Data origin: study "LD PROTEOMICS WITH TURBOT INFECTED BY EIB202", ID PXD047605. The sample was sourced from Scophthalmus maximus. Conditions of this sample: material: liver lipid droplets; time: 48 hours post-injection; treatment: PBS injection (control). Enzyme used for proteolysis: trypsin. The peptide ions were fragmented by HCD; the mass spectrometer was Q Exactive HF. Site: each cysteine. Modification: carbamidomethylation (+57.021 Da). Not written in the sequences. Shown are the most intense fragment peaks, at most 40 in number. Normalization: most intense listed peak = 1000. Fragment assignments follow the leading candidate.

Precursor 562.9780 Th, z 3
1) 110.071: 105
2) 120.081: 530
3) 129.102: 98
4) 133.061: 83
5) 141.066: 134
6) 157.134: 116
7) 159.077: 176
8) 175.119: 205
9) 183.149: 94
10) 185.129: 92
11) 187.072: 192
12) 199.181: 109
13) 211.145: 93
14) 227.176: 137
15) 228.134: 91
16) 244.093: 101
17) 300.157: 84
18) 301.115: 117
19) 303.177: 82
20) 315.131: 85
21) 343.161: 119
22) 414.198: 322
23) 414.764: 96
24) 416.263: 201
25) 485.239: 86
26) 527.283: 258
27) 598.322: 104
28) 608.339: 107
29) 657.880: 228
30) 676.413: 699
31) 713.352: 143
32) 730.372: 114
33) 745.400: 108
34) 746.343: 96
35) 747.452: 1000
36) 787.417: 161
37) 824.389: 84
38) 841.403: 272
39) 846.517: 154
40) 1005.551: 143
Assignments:
175.119  y1
303.177  y2
416.263  y3
676.413  y5
747.452  y6
846.517  y7
787.417  y14 2+
228.134  b2
343.161  b3
414.198  b4
527.283  b5
598.322  b6
713.352  b7
841.403  b8
824.389  b8-NH3
157.134  internal-AI-CO
159.077  internal-DA-CO
185.129  internal-AI
187.072  internal-DA
244.093  internal-DQ
300.157  internal-DAI
301.115  internal-NDA
315.131  internal-ADQ
120.081  imm. F
Interpretation: INDAIADQVAIFLQR [0.99]
Mass error: +1.2 ppm
Explained intensity: 75%
Backbone bonds with an ion: 13 of 14
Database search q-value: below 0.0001
Order taken from the database: I11-F12